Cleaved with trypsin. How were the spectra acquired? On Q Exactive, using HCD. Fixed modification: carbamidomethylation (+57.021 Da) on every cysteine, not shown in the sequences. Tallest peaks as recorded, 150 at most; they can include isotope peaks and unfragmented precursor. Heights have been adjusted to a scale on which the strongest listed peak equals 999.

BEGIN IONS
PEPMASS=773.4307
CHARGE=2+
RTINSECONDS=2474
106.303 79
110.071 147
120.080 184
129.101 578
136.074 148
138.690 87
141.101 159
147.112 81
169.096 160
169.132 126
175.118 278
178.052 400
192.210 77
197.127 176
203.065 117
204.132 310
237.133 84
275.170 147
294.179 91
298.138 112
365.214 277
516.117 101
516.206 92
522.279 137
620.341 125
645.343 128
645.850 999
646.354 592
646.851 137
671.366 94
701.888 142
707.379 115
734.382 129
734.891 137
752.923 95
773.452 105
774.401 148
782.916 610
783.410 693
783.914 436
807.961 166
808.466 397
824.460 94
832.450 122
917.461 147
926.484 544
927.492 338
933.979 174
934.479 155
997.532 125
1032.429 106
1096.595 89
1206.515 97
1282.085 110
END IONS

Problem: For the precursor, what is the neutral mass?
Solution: 1544.847 Da, i.e. (m/z − 1.00728) × 2.

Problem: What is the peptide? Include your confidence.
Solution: VGVPPVAPGTPAEVAGK 99%

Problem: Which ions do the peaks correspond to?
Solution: a2 (129.101) | y1 (147.112) | y2 (204.132) | y3 (275.170) | VPP internal (294.179) | PAE internal (298.138) | PPVA internal (365.214) | y14++ (645.850) | y14++ isotope (646.354) | y14++ 2nd isotope (646.851) | y7 (671.366) | y10 (926.484) | y10 isotope (927.492) | y11 (997.532) | y12 (1096.595)

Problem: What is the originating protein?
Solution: Tetracenomycin C efflux protein (tcmA, Q8CJZ8), residues 471 to 487.

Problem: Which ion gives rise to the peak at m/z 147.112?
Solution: m/z 147.112 represents y1, namely the last residue (K), charge 1+.

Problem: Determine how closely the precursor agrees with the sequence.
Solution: theoretical_mz=773.4354; error=-6.1 ppm.